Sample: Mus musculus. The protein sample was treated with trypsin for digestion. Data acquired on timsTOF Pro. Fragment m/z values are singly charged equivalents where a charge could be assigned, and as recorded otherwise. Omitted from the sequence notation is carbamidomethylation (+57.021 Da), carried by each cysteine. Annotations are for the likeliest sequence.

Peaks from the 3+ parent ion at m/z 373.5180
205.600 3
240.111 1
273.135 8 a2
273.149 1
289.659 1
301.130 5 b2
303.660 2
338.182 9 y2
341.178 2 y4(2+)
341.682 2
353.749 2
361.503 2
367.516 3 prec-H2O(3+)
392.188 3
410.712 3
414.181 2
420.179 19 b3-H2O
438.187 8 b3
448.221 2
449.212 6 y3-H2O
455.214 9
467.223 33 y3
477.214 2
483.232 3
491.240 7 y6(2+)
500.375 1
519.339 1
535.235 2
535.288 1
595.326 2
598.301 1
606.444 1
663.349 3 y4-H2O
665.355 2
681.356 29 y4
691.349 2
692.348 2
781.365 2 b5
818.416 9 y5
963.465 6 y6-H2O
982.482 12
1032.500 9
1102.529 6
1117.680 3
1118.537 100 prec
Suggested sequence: HYHK[+86.0368]EYR [probable]
Chemical formula: C51H71N15O14
Theoretical neutral mass: 1117.5305 Da
Share of listed intensity explained: 75%
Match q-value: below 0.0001
Protein: Large ribosomal subunit protein uL30 (Rpl7, P14148)
Residues: 78-84
Organism: Mus musculus
Order not shown by the fragments: Y6-R7